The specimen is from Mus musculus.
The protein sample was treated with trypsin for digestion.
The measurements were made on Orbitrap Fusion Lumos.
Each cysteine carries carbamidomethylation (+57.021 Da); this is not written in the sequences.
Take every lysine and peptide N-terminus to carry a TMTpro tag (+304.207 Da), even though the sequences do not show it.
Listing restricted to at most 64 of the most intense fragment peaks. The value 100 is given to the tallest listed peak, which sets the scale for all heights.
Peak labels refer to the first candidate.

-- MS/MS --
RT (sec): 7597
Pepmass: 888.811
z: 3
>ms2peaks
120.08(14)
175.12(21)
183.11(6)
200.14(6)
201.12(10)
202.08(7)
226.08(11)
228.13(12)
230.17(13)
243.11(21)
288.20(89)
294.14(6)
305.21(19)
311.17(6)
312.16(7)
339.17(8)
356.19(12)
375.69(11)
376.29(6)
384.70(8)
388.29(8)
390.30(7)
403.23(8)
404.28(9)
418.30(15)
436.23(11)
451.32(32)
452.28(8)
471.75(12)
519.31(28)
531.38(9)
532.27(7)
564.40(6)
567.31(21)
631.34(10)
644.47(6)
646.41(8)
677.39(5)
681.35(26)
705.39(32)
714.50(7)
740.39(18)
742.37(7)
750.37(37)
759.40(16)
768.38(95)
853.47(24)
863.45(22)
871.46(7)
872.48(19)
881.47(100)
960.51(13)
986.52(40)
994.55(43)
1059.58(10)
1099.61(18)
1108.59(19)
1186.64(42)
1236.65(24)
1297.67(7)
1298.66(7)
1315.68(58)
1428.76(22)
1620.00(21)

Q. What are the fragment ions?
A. 175.12 (y1 +R), 288.20 (y2 +I), 403.23 (y3 +D), 532.27 (y4 +E), 631.34 (y5 +V), 759.40 (y6 +Q), 872.48 (y7 +I), 986.52 (y8 +N), 1099.61 (y9 +L), 1186.64 (y10 +S), 1315.68 (y11 +E), 1428.76 (y12 +I), 452.28 (b1 +F), 567.31 (b2 +D), 681.35 (b3 +N), 768.38 (b4 +S), 881.47 (b5 +L), 994.55 (b6 +I), 1108.59 (b7 +N), 1236.65 (b8 +Q), 742.37 (y6-NH3), 1297.67 (y11-H2O), 1298.66 (y11-NH3), 750.37 (b4-H2O), 863.45 (b5-H2O), 740.39 (a4), 853.47 (a5), 183.11 (int. SL-H2O), 200.14 (int. IN-CO), 201.12 (int. SL), 202.08 (int. NS), 228.13 (int. IN), 243.11 (int. NQ), 356.19 (int. INQ), 120.08 (immonium F), 305.21 (tag ion)

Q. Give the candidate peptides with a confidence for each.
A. FDNSLINQIESLNIQVEDIR (firm)